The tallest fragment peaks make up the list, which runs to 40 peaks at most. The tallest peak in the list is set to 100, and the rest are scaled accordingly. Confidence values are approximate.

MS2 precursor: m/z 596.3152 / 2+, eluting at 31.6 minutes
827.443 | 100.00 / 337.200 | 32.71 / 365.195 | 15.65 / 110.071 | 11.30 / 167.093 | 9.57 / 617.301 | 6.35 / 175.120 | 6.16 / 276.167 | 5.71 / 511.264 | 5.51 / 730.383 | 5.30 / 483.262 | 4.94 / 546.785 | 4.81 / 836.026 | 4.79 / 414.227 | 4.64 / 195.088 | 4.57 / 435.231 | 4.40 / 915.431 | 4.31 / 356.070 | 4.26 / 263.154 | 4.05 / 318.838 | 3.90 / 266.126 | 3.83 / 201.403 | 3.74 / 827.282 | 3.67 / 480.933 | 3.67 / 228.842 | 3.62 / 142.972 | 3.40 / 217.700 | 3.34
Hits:
  VAGHPLAQNER (99%)
Formula: C50H82N18O16; Calculated monoisotopic mass: 1190.6156 Da; Mass error: +0.2 ppm; Share of listed intensity explained: 78%; Cleavages seen: 6 of 10; Source protein: Sorting nexin-3 (SNX3, O60493); Protein positions: 129-139; Protein's organism: Homo sapiens; Measured neutral mass: 1190.616 Da
Labelled peaks: 110.071 is immonium H, 167.093 is internal GH-CO, 175.120 is y1, 195.088 is internal GH, 266.126 is internal AGH, 337.200 is a4, 365.195 is b4, 414.227 is y7^2, 511.264 is y9^2, 546.785 is y10^2, 617.301 is y5, 730.383 is y6, 827.443 is y7

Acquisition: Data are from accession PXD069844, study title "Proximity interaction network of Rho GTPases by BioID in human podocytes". The material is from Homo sapiens. Digest: trypsin. Acquired on Orbitrap Fusion.